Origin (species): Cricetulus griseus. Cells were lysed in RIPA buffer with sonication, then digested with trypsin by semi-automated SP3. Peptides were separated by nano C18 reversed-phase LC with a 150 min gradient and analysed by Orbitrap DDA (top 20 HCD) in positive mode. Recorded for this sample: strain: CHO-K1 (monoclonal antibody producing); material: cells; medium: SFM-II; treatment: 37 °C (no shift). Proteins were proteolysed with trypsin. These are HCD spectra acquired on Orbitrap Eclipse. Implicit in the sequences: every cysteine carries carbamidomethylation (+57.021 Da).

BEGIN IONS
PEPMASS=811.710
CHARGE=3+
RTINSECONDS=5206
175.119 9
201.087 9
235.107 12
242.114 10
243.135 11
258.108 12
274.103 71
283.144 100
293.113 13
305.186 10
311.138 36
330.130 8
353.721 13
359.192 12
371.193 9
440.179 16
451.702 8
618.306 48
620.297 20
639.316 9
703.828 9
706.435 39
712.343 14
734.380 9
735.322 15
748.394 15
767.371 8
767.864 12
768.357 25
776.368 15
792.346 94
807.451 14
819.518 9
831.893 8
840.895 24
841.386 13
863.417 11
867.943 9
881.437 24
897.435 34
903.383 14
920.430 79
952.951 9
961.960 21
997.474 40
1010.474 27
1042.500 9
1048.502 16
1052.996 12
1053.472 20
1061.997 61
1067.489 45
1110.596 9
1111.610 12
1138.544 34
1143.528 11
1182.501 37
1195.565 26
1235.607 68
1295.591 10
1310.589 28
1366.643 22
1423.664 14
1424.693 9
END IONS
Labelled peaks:
m/z 175.119: y(1)
m/z 620.297: y(5)
m/z 735.322: y(6)
m/z 792.346: y(7)
m/z 1067.489: y(9)
m/z 1182.501: y(10)
m/z 1295.591: y(11)
m/z 1423.664: y(12)
m/z 639.316: b(5)
m/z 768.357: b(6)
m/z 881.437: b(7)
m/z 1010.474: b(8)
m/z 1138.544: b(9)
m/z 1366.643: b(11)
m/z 903.383: y(8)-NH3
m/z 451.702: y(8)-H2O^2+
m/z 863.417: b(7)-H2O
m/z 840.895: b(14)-H2O^2+
m/z 841.386: b(14)-NH3^2+
m/z 274.103: int. GDT
m/z 330.130: int. EAE
m/z 371.193: int. LEQ
m/z 440.179: int. FYE
Suggested sequence: KFYEAELEQLDFQGDTEQSR
ID confidence: almost certain
PTMs: none
Calculated mass: 2432.1132 Da
Explained intensity: 38%
Bond coverage: 11 of 19
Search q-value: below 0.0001
Neutral mass: 2432.108 Da
Order not shown by the fragments: K1-A5, F12-Q13, T16-S19